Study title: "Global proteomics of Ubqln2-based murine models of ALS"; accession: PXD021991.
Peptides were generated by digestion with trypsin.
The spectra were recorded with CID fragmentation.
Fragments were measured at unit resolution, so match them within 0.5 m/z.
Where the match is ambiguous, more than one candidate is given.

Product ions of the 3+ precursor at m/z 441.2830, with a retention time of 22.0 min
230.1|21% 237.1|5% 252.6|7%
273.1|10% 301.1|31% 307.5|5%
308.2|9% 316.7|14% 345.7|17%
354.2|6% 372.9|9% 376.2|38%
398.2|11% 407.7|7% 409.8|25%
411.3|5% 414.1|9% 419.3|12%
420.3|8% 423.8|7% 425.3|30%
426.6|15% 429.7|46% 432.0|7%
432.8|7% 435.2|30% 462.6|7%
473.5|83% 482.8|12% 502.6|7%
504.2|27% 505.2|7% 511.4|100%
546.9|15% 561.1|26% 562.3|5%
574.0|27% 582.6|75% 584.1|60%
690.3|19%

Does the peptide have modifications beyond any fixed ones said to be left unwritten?
Yes; a TMT 6/10/11-plex tag on the N-terminus and a TMT 6/10/11-plex tag on K8.

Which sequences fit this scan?
1. (tmt)-APPPTRPK(tmt), fairly confident

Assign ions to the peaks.
376.2 y_1 | 473.5 y_2 | 237.1 y_2++ | 414.1 y_5++ | 511.4 y_7++ | 301.1 b_1 | 398.2 b_2 | 425.3 b_6++ | 273.1 a_1 | 435.2 precursor-H2O+++